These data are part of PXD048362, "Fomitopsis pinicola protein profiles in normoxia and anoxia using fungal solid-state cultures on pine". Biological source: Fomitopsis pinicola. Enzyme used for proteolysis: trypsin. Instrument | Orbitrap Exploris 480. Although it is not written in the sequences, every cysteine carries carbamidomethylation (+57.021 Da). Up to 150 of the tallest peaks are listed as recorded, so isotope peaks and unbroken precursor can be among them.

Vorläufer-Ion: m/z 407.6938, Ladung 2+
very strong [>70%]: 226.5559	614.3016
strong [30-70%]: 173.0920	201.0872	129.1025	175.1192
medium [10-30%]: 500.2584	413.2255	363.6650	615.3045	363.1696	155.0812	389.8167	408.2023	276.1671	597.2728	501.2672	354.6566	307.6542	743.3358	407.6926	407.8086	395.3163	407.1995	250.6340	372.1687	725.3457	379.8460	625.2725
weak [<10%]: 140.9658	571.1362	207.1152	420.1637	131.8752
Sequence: AENSHTR
Estimated confidence: 99%
Also possible: nothing close
Formula: C31H51N13O13 | Monoisotopic mass: 813.3729 Da | Explained intensity: 54% | Backbone bonds with an ion: 5 of 6 | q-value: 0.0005
Peak annotations: a2 (173.09), y1 (175.12), b2 (201.09), y4^2+ (250.63), y2 (276.17), y5^2+ (307.65), y6-H2O^2+ (363.17), y6-NH3^2+ (363.67), precursor^2+ (407.69), y3 (413.23), y4 (500.26), y5-NH3 (597.27), y5 (614.30), y5 iso1 (615.30)